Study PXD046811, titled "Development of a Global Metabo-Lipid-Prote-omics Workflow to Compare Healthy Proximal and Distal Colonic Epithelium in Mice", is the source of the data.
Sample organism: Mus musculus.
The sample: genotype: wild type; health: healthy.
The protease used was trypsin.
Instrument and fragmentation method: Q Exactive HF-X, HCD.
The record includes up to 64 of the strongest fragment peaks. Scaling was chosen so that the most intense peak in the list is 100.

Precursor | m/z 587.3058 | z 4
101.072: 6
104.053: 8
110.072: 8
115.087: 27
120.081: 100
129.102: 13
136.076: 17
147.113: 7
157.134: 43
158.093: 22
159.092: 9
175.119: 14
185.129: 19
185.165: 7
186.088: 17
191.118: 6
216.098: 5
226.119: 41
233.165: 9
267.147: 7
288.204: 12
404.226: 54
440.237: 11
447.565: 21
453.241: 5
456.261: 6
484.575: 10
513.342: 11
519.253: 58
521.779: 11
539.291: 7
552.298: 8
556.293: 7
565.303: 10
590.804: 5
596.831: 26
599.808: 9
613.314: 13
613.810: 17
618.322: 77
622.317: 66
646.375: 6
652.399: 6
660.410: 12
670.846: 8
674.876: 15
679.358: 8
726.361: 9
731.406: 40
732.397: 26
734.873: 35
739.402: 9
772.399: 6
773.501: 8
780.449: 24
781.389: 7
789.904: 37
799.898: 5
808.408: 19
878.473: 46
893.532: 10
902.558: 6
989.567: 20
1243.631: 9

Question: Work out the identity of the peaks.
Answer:
F immonium	120.081
y6	618.322
b10++	622.317
y5	519.253
y4	404.226
y8	878.473
int. PQ	226.119
y7	731.406
b12++	734.873
b2++	158.093
b11+++	447.565
b13++	808.408
b10-NH3++	613.810
y1	175.119
b10-H2O++	613.314
b8++	521.779
b10	1243.631
W immonium	159.092
b12-NH3++	726.361
M immonium	104.053
y10++	552.298
b11++	670.846
b9-H2O++	556.293
b7++	456.261
Q immonium	101.072
b13-NH3++	799.898

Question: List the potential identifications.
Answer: WKRPTELMSNPQFIVDGATR
Posterior probability: 99%

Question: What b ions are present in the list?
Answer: b2, b7, b8, b10, b11, b12 and b13.